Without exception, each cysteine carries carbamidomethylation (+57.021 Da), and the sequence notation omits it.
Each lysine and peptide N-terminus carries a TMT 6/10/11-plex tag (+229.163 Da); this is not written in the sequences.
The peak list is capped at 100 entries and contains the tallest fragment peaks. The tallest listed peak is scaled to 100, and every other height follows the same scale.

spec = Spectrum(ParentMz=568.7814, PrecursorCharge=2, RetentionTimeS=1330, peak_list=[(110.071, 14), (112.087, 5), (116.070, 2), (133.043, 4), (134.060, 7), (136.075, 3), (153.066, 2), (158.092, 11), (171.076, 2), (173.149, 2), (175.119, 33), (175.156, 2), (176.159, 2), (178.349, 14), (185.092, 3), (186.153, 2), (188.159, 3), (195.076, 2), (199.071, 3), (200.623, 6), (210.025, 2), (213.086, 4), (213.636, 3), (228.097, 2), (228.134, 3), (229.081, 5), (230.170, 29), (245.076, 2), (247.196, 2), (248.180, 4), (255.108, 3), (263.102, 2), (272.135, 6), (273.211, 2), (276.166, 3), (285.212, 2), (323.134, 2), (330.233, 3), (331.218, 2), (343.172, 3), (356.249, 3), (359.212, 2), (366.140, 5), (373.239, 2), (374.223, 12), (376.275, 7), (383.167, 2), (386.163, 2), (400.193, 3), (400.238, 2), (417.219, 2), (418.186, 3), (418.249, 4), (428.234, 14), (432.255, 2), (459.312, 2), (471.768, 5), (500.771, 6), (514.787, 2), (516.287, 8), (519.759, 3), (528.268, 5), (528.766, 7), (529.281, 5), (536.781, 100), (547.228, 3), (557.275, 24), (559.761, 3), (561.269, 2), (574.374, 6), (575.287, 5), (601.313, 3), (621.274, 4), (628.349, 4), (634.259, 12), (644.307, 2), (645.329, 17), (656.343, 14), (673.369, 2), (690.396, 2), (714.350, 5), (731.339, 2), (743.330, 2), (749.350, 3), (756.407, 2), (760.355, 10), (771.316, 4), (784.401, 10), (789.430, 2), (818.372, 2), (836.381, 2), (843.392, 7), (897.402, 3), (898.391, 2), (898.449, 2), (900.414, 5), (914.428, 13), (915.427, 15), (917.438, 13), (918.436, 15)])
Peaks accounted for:
175.119,y1 +R
417.219,y3 +QN
516.287,y4 +V
645.329,y5 +E
760.355,y6 +D
621.274,b3 +M(+15.99)DE
158.092,y1-NH3
272.135,y2-NH3
400.193,y3-NH3
743.330,y6-NH3
428.234,b2-CH4SO
557.275,b3-CH4SO
656.343,b4-CH4SO
784.401,b5-CH4SO
898.449,b6-CH4SO
536.781,p-CH4SO^2
112.087,imm. R-NH3
230.170,tag ion
Interpretation: M(+15.99)DEVQNR
Probability correct: 99%
Mods: oxidation on M1; Formula: C42[13C]4H78N13[15N]O17S; Share of listed intensity explained: 46%; Cleavages seen: 5 of 6; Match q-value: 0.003; Precursor neutral mass: 1135.548 Da

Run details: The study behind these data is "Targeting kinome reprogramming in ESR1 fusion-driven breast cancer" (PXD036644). Species in the dataset: Homo sapiens and Mus musculus. The digesting enzyme was trypsin. MS2 spectra: HCD, acquired on LTQ Orbitrap.